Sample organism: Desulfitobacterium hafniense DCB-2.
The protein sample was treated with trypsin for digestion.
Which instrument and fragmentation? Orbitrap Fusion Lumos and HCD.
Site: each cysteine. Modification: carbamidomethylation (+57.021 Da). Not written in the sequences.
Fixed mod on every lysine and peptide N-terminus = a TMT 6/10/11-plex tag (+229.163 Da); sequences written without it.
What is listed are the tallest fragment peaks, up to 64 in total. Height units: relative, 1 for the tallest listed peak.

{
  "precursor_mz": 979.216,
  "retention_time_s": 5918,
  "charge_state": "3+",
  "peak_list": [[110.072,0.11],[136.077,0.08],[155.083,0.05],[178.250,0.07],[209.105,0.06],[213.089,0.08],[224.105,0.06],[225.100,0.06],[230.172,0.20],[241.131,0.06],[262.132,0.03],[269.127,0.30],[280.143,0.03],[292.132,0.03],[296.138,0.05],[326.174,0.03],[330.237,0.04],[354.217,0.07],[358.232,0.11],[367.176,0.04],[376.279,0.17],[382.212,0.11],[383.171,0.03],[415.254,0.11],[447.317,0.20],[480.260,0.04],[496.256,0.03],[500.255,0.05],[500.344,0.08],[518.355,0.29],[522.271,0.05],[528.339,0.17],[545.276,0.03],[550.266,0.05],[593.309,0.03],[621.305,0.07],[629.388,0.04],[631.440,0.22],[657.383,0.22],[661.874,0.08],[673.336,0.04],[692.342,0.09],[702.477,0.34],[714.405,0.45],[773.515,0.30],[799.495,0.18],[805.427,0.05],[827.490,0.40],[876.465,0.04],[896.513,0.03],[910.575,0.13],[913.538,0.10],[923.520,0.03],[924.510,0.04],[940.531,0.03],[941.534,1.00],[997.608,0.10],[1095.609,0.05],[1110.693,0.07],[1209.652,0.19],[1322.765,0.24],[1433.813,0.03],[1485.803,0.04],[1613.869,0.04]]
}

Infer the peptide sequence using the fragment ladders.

The precursor at m/z 979.216, charge 3+, has a neutral mass of 2934.626 Da.

Reading the y ions from the C-terminus, with water plus a proton (19.018) as the start:
y1 376.279: +357.261 = K(+229.16)
y2 447.317: +71.038 = A
y3 518.355: +71.038 = A
y4 631.440: +113.085 = L/I
y5 702.477: +71.037 = A
y6 773.515: +71.038 = A
y7 910.575: +137.060 = H
y8 997.608: +87.033 = S
y9 1110.693: +113.085 = L/I
y11 1322.765: +212.072 = possibly D + P
Spacing between the final y ion and MH+: 1612.87 = a gap (residues unknown)

Starting from a proton (1.007), the b series reads from the N-terminus:
b1 358.232: +357.225 = Q with the terminal +229.16
b2 415.254: +57.022 = G
b3 528.339: +113.085 = L/I
b4 657.383: +129.044 = E
b5 714.405: +57.022 = G
b6 827.490: +113.085 = L/I
b7 941.534: +114.044 = N
b9 1095.609: +154.075 = possibly G + P
b10 1209.652: +114.043 = N
b12 1485.803: +276.151 = possibly L/I + Y
b13 1613.869: +128.066 = Q

The steps fix QGLEGLN<154.075>N<276.151>Q<212.072>LSHAALAAK, where a mass stands for residues that they leave open. L stands for leucine or isoleucine, which have the same mass.

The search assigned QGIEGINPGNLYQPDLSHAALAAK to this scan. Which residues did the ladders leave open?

154.075 Da is PG, whose residues add up to 154.074.
276.151 Da is LY, whose residues add up to 276.147.
212.072 Da is PD, whose residues add up to 212.080.
Calculated mass 2934.597 Da; observed 2934.626 Da.

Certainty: 99%
Fragment annotation:
Imm-H: 110.07
Imm-Y: 136.08
PG internal: 155.08
HA internal: 209.11
PD internal: 213.09
SH internal: 225.10
tag ion: 230.17
NPG internal: 269.13
HAA internal: 280.14
YQ internal: 292.13
SHA internal: 296.14
PDL internal: 326.17
a1: 330.24
b1: 358.23
SHAA internal: 367.18
y1: 376.28
GINP internal: 382.21
NPGN internal: 383.17
b2: 415.25
y2: 447.32
a3: 500.34
y3: 518.36
b3: 528.34
PGNLY internal: 545.28
PDLSH internal: 550.27
PDLSHA internal: 621.31
a4: 629.39
y4: 631.44
b4: 657.38
PGNLYQ internal: 673.34
y5: 702.48
b5: 714.41
y6: 773.52
a6: 799.50
b6: 827.49
y7: 910.58
a7: 913.54
b7-18: 923.52
b7-17: 924.51
y16-18^2: 940.53
b7: 941.53
y8: 997.61
b9: 1095.61
y9: 1110.69
b10: 1209.65
y11: 1322.77
y12-17: 1433.81
b12: 1485.80
b13: 1613.87